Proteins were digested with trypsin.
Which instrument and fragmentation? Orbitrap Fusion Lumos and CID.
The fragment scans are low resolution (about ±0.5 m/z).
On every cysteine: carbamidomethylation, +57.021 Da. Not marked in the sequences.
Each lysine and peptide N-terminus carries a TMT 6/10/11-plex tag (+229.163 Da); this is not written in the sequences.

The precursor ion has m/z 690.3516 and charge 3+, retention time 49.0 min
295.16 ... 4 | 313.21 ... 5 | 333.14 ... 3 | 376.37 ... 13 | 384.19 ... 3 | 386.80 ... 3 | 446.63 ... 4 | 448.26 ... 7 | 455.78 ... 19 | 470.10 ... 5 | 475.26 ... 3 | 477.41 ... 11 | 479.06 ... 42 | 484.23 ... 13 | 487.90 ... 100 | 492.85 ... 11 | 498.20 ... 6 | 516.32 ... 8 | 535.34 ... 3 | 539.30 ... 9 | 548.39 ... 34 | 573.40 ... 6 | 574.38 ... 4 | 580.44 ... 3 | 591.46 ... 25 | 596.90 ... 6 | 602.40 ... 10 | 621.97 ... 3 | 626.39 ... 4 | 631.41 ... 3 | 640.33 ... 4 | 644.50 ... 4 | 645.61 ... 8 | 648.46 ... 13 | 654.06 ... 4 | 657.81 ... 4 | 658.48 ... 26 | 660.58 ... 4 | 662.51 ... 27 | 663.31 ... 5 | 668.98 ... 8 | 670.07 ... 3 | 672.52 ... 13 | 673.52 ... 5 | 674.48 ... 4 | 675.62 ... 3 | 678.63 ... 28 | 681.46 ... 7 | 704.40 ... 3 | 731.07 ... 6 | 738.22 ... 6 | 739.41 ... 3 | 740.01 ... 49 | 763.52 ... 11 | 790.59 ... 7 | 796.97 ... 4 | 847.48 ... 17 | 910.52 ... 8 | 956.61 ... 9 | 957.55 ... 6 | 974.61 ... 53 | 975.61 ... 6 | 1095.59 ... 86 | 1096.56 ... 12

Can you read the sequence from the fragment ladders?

The neutral mass calculated from the precursor m/z 690.3516 and charge 3+ is 2068.033 Da.

y ladder (C-terminus first), start = water + proton (19.018):
y1 376.37: +357.35 = K(+229.16)
y2 477.41: +101.04 = T
y3 591.46: +114.05 = N
y4 662.51: +71.05 = A
y5 790.59: +128.08 = Q
y7 974.61: +184.02 = a mass that would fit A + L/I, or P + S
Last y ion to whole peptide (MH+): 1094.43 = an unread stretch

b series, N-terminal residue first, counted from a proton (1.007):
b2 448.26: +447.25 = a mass that would fit A + F, or A + M(+15.99), or M + S, after taking off the terminal +229.16
b3 535.34: +87.08 = S
b4 648.46: +113.12 = L/I
b5 763.52: +115.06 = D
b6 910.52: +147.00 = maybe F, or M(+15.99)
b8 1095.59: +185.07 = a mass that would fit A + N, or G + Q

Combined: <447.25>SLD<147.00><185.07><184.02>QANTK. These steps give only the mass of each gap. I and L are not distinguished.

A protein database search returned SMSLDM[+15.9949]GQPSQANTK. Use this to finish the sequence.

447.25 Da is [+229.1629]-SM, whose residues add up to 447.235.
147.00 Da is M[+15.9949], whose residues add up to 147.035.
185.07 Da is GQ, whose residues add up to 185.080.
184.02 Da is PS, whose residues add up to 184.085.
Calculated mass 2068.033 Da; observed 2068.033 Da.

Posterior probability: 0.99
Explained peaks: 487.90 = y7²⁺, 1095.59 = b8, 974.61 = y7, 740.01 = b12²⁺, 479.06 = y7-H2O²⁺, 548.39 = b8²⁺, 662.51 = y4, 591.46 = y3, 455.78 = b6²⁺, 847.48 = b14²⁺, 484.23 = b7²⁺, 376.37 = y1, 648.46 = b4, 1096.56 = b8 13C, 763.52 = b5, 477.41 = y2, 539.30 = b8-H2O²⁺, 956.61 = y7-H2O, 910.52 = b6, 790.59 = y5, 448.26 = b2, 975.61 = y7 13C, 573.40 = y3-H2O, 957.55 = y7-H2O 13C, 596.90 = b9²⁺, 663.31 = y4 13C, 644.50 = y4-H2O, 796.97 = b13²⁺, 640.33 = b10²⁺, 654.06 = y10²⁺, 535.34 = b3, 580.44 = y9²⁺, 704.40 = b11²⁺